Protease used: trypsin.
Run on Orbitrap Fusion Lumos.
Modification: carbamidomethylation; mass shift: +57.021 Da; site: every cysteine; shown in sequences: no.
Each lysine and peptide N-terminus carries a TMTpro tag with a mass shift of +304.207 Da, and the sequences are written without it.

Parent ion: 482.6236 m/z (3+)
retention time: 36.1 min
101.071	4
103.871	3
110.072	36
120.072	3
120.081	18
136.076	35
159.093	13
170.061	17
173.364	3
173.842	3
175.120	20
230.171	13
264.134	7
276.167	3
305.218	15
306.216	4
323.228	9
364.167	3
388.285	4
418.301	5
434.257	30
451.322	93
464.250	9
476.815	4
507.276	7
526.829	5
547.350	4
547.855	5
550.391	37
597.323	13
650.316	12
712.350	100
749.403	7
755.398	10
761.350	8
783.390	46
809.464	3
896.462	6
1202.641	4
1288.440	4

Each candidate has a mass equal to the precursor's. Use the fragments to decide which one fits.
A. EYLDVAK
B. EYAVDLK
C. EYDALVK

The answer is EYDALVK, option C. Matched b and y ion counts: 3 for A, 3 for B and 6 for C.

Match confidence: 0.99
Peak identities: b3 (712.350) | y1 (451.322) | b4 (783.390) | y2 (550.391) | imm(Y) (136.076) | b1 (434.257) | whole tag (305.218) | b2 (597.323)